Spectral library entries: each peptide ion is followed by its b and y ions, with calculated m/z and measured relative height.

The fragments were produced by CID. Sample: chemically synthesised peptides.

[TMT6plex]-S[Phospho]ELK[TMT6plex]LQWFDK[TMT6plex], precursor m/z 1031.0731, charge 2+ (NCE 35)
376.2757 100 y1
397.1686 3 b1
491.3027 11 y2
526.2112 1 b2
555.3222 2 b5 2+
619.3515 1 b6 2+
638.3711 15 y3
639.2952 10 b3
712.3912 4 b7 2+
768.4711 19 y8 2+
785.9254 5 b8 2+
824.4504 34 y4
832.9924 14 y9 2+
843.4388 58 b9 2+
952.5090 40 y5
996.5531 13 b4
1065.5930 32 y6
1109.6372 8 b5
1237.6958 13 b6
1422.8510 16 y7
1423.7750 10 b7
1535.9351 9 y8
1570.8435 8 b8
1664.9775 9 y9
1685.8705 48 b9

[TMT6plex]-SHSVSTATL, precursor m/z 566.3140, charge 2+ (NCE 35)
233.1496 7 y2
304.1867 1 y3
320.6844 7 b4 2+
364.2004 8 b5 2+
405.2344 2 y4
414.7243 7 b6 2+
450.2429 31 b7 2+
454.2611 3 b2
492.2664 100 y5
500.7667 64 b8 2+
541.2932 3 b3
640.3616 17 b4
727.3936 8 b5
828.4413 4 b6
899.4784 13 b7

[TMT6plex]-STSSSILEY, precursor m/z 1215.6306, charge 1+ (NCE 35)
418.2499 3 b2
505.2820 5 b3
592.3140 9 b4
679.3460 32 b5
792.4301 45 b6
905.5141 59 b7
1034.5568 100 b8

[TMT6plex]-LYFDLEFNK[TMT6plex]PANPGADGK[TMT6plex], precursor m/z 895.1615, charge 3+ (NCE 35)
343.2543 12 b1
376.2757 5 y1
433.2972 62 y2
506.3176 15 b2
528.2878 1 y9 2+
548.3242 8 y3
619.3613 7 y4
653.3860 7 b3
676.3827 8 y5
706.9167 14 y10 2+
763.9382 7 y11 2+
768.4130 73 b4
773.4355 70 y6
814.9581 96 b9 2+
837.4724 27 y12 2+
863.4844 11 b10 2+
881.4970 10 b5
887.4784 3 y7
899.0030 3 b11 2+
901.9937 2 y13 2+
956.0245 100 b12 2+
958.5155 65 y8
1004.5508 3 b13 2+
1010.5396 20 b6
1016.0492 9 y15 2+
1055.5682 62 y9
1068.5801 5 b15 2+
1089.5834 23 y16 2+
1126.0936 80 b16 2+
1154.6044 1 b17 2+
1157.6080 6 b7
1171.1151 33 y17 2+
1271.6510 6 b8
1412.8262 1 y10
1628.9088 3 b9
1796.9988 1 b11
1911.0416 2 b12

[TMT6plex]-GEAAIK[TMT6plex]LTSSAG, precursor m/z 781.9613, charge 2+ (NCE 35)
287.1917 6 b1
416.2343 40 b2
487.2714 22 b3
514.8289 92 b6 2+
558.3085 45 b4
571.3709 81 b7 2+
621.8947 84 b8 2+
665.4108 90 b9 2+
671.3926 33 b5
708.9268 100 b10 2+
744.4453 87 b11 2+
892.5301 50 y7
1005.6142 25 y8
1028.6505 14 b6
1076.6512 24 y9
1141.7345 5 b7
1147.6884 31 y10
1242.7822 3 b8
1276.7310 6 y11
1329.8142 2 b9

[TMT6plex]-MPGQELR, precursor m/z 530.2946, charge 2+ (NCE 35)
175.1190 13 y1
288.2030 94 y2
350.1928 1 y6 2+
361.2107 55 b1
417.2456 4 y3
458.2635 1 b2
515.2849 6 b3
602.3256 2 y5
643.3435 14 b4
699.3784 91 y6
772.3861 100 b5
885.4702 17 b6

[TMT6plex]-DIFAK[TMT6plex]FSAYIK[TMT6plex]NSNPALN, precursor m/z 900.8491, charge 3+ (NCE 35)
345.1971 7 b1
414.2347 4 y4
458.2812 4 b2
517.3259 7 b5 2+
590.8602 7 b6 2+
605.3496 4 b3
634.3762 14 b7 2+
669.8947 18 b8 2+
676.3867 2 b4
751.4264 32 b9 2+
807.9684 25 b10 2+
834.4514 4 y13 2+
986.5974 27 b11 2+
1033.6447 2 b5
1043.6189 14 b12 2+
1048.5989 2 y15 2+
1086.6105 16 y8
1122.1331 4 y16 2+
1144.1564 100 b14 2+
1178.6750 5 y17 2+
1180.7130 2 b6
1199.6946 4 y9
1228.2013 11 b16 2+
1362.7579 2 y10

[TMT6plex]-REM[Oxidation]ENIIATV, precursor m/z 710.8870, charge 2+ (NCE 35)
219.1339 3 y2
290.1711 1 y3
386.2713 2 b1
509.7631 38 b6 2+
515.3139 4 b2
516.3392 1 y5
566.3051 46 b7 2+
601.8237 100 b8 2+
630.3821 16 y6
652.3475 45 b9 2+
662.3493 8 b3
791.3919 4 b4
905.4348 3 b5
906.4601 1 y8
1018.5189 11 b6
1131.6029 11 b7
1202.6400 11 b8

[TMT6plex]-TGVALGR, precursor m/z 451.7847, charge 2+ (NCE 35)
175.1190 68 y1
232.1404 6 y2
258.1686 4 y5 2+
286.6794 13 y6 2+
331.2179 18 b1
345.2245 25 y3
388.2393 41 b2
416.2616 49 y4
487.3078 48 b3
515.3300 13 y5
558.3448 100 b4
572.3515 48 y6
671.4290 70 b5
728.4504 68 b6

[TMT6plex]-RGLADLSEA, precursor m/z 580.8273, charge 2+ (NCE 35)
306.1296 1 y3
314.2106 2 b4 2+
371.7241 100 b5 2+
386.2713 1 b1
419.2137 1 y4
428.2661 7 b6 2+
471.7821 14 b7 2+
536.3034 50 b8 2+
556.3768 1 b3
627.4139 2 b4
742.4409 8 b5
855.5250 4 b6
942.5570 3 b7